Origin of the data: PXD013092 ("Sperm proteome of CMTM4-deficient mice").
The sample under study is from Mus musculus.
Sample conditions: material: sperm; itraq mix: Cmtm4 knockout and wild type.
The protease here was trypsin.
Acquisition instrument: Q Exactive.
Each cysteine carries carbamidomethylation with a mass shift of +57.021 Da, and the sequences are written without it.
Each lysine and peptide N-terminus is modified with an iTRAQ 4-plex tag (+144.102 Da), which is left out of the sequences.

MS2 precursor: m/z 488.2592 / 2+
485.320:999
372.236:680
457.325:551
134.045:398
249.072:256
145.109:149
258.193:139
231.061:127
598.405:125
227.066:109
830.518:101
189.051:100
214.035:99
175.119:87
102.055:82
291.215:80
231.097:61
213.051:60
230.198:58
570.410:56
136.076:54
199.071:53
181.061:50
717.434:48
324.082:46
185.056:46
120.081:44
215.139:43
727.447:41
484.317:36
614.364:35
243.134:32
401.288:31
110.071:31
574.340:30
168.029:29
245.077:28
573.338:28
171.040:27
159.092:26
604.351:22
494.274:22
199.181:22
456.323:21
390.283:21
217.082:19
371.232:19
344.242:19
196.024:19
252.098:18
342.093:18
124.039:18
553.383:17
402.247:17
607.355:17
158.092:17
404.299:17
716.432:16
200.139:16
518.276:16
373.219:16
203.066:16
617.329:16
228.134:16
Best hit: INLIEDD 75%; else INLLEDD 25%
Observed mass: 974.504 Da
Marked peaks (top candidate): 134.05 y1, 249.07 y2, 258.19 b1, 372.24 b2, 485.32 b3, 598.41 b4, 727.45 b5, 231.06 y2-H2O, 230.20 a1, 344.24 a2, 457.33 a3, 570.41 a4, 200.14 internal-NL-CO, 215.14 internal-IE-CO, 217.08 internal-ED-CO, 227.07 internal-ED-H2O, 228.13 internal-NL, 243.13 internal-IE, 245.08 internal-ED, 102.06 immonium E, 145.11 tag ion